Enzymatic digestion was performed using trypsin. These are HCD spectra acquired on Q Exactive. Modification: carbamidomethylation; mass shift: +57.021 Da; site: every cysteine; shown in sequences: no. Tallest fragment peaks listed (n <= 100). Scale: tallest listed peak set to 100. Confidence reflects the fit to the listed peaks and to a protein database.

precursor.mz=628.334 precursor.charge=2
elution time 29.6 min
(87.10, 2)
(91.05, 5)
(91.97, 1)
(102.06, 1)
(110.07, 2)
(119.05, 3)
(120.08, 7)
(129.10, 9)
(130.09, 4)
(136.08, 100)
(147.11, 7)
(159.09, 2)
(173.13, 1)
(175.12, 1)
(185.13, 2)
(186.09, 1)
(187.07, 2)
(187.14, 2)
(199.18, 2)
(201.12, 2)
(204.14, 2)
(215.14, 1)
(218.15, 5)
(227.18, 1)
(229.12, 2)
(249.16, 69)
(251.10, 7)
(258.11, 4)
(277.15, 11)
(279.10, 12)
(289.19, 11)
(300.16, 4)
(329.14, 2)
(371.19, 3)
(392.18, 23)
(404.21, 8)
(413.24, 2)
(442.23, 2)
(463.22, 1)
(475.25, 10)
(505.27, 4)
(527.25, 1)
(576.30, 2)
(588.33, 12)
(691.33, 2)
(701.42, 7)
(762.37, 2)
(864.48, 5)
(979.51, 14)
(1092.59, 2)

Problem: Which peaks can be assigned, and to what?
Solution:
mz,ion
147.11,y_1
404.21,y_3
475.25,y_4
588.33,y_5
701.42,y_6
864.48,y_7
1092.59,y_9
392.18,b_3
129.10,y_1-H2O
130.09,y_1-NH3
185.13,int. IA
199.18,int. II-CO
201.12,int. VE-CO
227.18,int. II
229.12,int. VE
249.16,int. YI-CO
258.11,int. QE
277.15,int. YI
329.14,int. AQE
442.23,int. IAQE
505.27,int. VEYI
102.06,imm(E)
136.08,imm(Y)

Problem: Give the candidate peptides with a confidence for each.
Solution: YVEYIIAQEK [0.99]

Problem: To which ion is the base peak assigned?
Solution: The ion at m/z 136.08 is imm(Y), corresponding to the immonium ion of tyrosine.

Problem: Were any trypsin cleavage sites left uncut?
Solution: Zero missed sites.

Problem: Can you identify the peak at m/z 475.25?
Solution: mz=475.25; ion=y_4; description=the last 4 residues (AQEK), charge 1+

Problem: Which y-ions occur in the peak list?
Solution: y1, y3, y4, y5, y6, y7 and y9.